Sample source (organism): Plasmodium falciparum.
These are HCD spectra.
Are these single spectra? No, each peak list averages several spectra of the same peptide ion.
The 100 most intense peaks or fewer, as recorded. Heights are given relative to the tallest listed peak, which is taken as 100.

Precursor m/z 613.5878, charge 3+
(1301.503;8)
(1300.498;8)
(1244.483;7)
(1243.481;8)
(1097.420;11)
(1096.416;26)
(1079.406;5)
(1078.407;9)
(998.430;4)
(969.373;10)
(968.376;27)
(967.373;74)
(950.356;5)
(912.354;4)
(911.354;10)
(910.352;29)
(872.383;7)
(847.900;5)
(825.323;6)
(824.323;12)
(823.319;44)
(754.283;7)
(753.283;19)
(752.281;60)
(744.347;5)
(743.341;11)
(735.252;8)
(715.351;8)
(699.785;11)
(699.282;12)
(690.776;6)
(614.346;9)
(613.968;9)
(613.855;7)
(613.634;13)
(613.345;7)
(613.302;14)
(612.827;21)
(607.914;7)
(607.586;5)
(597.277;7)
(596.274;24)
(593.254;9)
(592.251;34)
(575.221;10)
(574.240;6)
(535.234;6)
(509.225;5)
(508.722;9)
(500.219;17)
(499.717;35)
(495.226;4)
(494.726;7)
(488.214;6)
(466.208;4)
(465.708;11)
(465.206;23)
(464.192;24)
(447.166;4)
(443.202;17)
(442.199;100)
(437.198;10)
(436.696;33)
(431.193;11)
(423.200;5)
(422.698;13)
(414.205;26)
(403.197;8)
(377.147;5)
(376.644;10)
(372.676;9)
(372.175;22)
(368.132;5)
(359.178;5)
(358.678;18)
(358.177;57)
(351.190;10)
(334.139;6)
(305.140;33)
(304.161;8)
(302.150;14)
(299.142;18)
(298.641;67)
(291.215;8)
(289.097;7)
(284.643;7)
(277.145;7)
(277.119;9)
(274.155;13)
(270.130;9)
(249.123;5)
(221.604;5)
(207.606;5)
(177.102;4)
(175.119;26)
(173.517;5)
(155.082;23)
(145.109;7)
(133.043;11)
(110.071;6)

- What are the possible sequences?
  [iTRAQ4plex]-C[Carbamidomethyl]HPGFEGSAC[Carbamidomethyl]QC[Carbamidomethyl]ER (confidence 0.99)

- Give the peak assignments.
  imm H 110.071 | imm C(cam) 133.043 | cleaved tag 145.109 | int. PG 155.082 | y1 175.119 | b2(2+) 221.604 | int. FE-CO 249.123 | b3(2+) 270.130 | int. FE 277.119 | a1 277.145 | int. C[Carbamidomethyl]Q 289.097 | b4(2+) 298.641 | b4(2+) 13C 299.142 | int. PGF 302.150 | y2 304.161 | b1 305.140 | int. GFE 334.139 | y5-NH3(2+) 368.132 | b5(2+) 372.175 | b5(2+) 13C 372.676 | y5(2+) 376.644 | y5(2+) 13C 377.147 | a2 414.205 | int. PGFE 431.193 | b6(2+) 436.696 | b6(2+) 13C 437.198 | b2 442.199 | b2 13C 443.202 | y3-NH3 447.166 | y3 464.192 | b7(2+) 465.206 | b7(2+) 13C 465.708 | b7(2+) 13C2 466.208 | int. PGFEG 488.214 | b8-H2O(2+) 499.717 | b8-H2O(2+) 13C 500.219 | b8(2+) 508.722 | b8(2+) 13C 509.225 | b9-H2O(2+) 535.234 | y4-H2O 574.240 | y4-NH3 575.221 | y4 592.251 | y4 13C 593.254 | b4 596.274 | b4 13C 597.277 | p-H2O(3+) 607.586 | p-NH3(3+) 607.914 | y12-NH3(2+) 690.776 | y12(2+) 699.282 | y12(2+) 13C 699.785 | a5 715.351 | y5-NH3 735.252 | b5 743.341 | b5 13C 744.347 | y5 752.281 | y5 13C 753.283 | y5 13C2 754.283 | y6 823.319 | y6 13C 824.323 | y6 13C2 825.323 | b6 872.383 | y7 910.352 | y7 13C 911.354 | y7 13C2 912.354 | y8 967.373 | y8 13C 968.376 | y8 13C2 969.373 | b8-H2O 998.430 | y9-H2O 1078.407 | y9-H2O 13C 1079.406 | y9 1096.416 | y9 13C 1097.420 | y10 1243.481 | y10 13C 1244.483 | y11 1300.498 | y11 13C 1301.503

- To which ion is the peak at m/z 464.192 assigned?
  Assignment for m/z 464.192: y3, i.e. the last 3 residues (CER), charge 1+.

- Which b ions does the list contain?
  b1, b2, b3, b4, b5, b6, b7 and b8.

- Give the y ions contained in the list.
  y1, y2, y3, y4, y5, y6, y7, y8, y9, y10, y11 and y12.